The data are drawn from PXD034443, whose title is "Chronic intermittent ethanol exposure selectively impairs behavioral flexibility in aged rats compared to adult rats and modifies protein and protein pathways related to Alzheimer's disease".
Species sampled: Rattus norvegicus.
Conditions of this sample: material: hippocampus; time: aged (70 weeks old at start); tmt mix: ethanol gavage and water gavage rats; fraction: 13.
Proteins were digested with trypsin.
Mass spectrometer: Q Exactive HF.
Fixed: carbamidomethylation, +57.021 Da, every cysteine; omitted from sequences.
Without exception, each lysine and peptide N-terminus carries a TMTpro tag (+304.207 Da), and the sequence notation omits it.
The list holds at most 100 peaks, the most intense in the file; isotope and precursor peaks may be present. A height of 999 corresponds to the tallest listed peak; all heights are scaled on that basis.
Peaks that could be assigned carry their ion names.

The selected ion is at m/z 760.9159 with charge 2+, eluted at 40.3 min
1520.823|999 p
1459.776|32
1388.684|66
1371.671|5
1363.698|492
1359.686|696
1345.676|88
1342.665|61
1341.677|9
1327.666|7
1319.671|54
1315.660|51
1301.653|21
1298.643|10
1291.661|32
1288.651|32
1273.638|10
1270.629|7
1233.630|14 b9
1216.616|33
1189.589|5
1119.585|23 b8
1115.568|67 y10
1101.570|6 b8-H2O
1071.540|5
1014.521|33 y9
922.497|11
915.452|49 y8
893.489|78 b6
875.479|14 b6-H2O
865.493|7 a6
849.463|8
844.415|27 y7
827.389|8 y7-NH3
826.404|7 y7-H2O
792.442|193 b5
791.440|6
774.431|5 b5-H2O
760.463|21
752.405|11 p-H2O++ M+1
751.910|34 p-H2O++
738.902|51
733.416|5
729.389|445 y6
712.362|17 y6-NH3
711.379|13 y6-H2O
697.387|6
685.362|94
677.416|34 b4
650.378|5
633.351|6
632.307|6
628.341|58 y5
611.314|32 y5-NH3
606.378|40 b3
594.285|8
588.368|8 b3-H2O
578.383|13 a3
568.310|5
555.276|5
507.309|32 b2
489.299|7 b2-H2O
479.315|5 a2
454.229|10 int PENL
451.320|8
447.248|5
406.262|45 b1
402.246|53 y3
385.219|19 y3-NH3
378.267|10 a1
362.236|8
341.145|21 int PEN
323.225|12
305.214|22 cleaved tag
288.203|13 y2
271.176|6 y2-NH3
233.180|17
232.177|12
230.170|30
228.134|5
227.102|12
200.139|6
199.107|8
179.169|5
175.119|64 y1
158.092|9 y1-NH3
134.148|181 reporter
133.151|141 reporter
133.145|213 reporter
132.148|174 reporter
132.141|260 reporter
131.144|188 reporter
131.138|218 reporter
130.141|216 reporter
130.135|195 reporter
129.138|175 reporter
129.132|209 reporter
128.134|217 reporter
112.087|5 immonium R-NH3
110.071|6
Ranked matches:
* TTVADTPENLR (almost certain)
Mods: only the fixed ones; Chemical formula: C58[13C]7H110N16[15N]2O23; Mass error: +0.4 ppm; Intensity explained: 70%; Cleavages seen: 9 of 10; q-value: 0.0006; Neutral mass: 1519.817 Da